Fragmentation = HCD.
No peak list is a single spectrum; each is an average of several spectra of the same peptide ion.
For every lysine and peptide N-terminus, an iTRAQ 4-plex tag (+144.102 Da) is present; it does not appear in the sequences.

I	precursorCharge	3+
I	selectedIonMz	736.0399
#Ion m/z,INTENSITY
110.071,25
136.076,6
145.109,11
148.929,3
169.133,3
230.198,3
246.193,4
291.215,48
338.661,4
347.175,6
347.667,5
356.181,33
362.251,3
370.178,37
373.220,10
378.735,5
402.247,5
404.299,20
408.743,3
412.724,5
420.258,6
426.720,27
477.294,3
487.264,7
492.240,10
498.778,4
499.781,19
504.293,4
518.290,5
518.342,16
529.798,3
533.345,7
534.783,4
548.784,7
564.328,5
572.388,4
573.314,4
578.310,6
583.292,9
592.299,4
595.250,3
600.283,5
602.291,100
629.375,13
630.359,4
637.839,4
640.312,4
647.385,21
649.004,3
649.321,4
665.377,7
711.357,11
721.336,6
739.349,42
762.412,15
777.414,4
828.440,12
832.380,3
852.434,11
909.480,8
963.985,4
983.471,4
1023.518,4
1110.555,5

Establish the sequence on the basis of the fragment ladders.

Precursor (3+) at m/z 736.0399: neutral mass 2205.098 Da.

In the y series, reading runs from the C-terminus and begins at water plus a proton (19.018):
y1 291.215: +272.197 = K(+144.10)
y2 404.299: +113.084 = L/I
y3 518.342: +114.043 = N
y4 647.385: +129.043 = E
y5 762.412: +115.027 = D
y6 909.480: +147.068 = F
y7 1023.518: +114.038 = N
y8 1110.555: +87.037 = S
Difference between MH+ and the last y ion: 1095.55 = residues left unassigned

b ions, from the N-terminus, starting at a proton (1.007):
b2 373.220: +372.213 = tentatively D + L/I, or E + V, or M + P, after taking off the terminal +144.10, order unknown
b3 487.264: +114.044 = N
b4 602.291: +115.027 = D
b5 739.349: +137.058 = H
b6 852.434: +113.085 = L/I
b7 983.471: +131.037 = M

The complement of y 1110.555 lies 113.09 from b 983.471: L/I

Reading, N- to C-terminus: [372.213 Da]NDHLMLSNFDENLK (unresolved stretches are given as masses). Read L as L or I.

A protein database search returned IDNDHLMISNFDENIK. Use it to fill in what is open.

Gap 372.213 -> (+144.10)-ID (372.213)
The whole peptide comes to 2205.098 Da, against 2205.098 measured.

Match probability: 99%
Interpreted peaks: y1 291.215, y2 404.299, y3 518.342, y4 647.385, y5 762.412, y6 909.480, y7 1023.518, y8 1110.555, b2 373.220, b3 487.264, b4 602.291, b5 739.349, b5++ 370.178, b6 852.434, b6++ 426.720, b7 983.471, b7++ 492.240, b8++ 548.784, b9++ 592.299, b10++ 649.321, y4-H2O 629.375, y4-NH3 630.359, b5-H2O 721.336, b9-H2O++ 583.292, b10-H2O++ 640.312, a1 230.198, a5 711.357, imm. H 110.071, cleaved tag 145.109